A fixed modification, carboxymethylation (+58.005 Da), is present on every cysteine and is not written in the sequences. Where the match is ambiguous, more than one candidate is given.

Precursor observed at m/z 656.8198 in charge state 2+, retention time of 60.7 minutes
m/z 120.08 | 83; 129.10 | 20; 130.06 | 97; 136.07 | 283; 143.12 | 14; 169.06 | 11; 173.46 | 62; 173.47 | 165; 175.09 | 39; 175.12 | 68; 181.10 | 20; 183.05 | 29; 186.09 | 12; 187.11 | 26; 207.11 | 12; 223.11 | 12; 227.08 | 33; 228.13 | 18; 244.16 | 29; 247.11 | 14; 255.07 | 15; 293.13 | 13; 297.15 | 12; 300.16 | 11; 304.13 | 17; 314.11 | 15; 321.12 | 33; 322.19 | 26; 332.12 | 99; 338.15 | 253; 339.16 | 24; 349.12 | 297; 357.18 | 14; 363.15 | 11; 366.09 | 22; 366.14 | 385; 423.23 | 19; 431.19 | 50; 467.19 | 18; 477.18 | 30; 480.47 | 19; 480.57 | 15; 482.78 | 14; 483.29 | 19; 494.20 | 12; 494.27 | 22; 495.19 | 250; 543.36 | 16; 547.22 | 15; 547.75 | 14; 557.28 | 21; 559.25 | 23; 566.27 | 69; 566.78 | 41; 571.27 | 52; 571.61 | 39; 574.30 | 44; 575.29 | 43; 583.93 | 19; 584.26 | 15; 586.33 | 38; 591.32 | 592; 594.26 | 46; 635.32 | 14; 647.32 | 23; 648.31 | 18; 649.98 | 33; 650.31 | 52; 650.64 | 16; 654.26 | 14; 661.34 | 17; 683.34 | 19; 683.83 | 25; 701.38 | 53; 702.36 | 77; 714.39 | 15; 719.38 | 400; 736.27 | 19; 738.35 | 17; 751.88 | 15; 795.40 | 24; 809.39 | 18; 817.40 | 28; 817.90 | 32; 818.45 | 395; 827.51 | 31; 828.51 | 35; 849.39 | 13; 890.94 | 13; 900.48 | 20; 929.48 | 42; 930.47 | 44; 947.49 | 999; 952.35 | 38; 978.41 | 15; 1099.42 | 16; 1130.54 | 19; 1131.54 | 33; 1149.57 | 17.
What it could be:
1. YW[Oxidation]EVQPATFR - 0.90
Modifications: oxidation on W2 | Formula: C62H85N15O17 | Calculated monoisotopic mass: 1311.6248 Da | Bond coverage: 9 of 9 | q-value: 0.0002 | Measured neutral mass: 1311.625 Da
Interpreted peaks: {"175.12": "y1", "322.19": "y2", "423.23": "y3", "494.27": "y4", "591.32": "y5", "719.38": "y6", "818.45": "y7", "947.49": "y8", "1149.57": "y9", "575.29": "y9++", "366.14": "b2", "495.19": "b3", "594.26": "b4", "574.30": "y5-NH3", "701.38": "y6-H2O", "702.36": "y6-NH3", "929.48": "y8-H2O", "930.47": "y8-NH3", "477.18": "b3-H2O", "338.15": "a2", "467.19": "a3", "648.31": "p-NH3++", "228.13": "int. VQ", "304.13": "int. W[Oxidation]E-CO", "314.11": "int. W[Oxidation]E-H2O", "332.12": "int. W[Oxidation]E", "357.18": "int. EVQ", "431.19": "int. W[Oxidation]EV", "559.25": "int. W[Oxidation]EVQ", "120.08": "immonium F", "136.07": "immonium Y"}

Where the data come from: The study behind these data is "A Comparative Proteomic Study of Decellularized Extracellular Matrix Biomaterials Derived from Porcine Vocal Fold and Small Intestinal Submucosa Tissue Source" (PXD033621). The material is from Sus scrofa. Experimental condition: material: small intestinal submucosa; treatment: decellularized (commercial). Proteins were digested with trypsin. The instrument in this experiment was Orbitrap Fusion.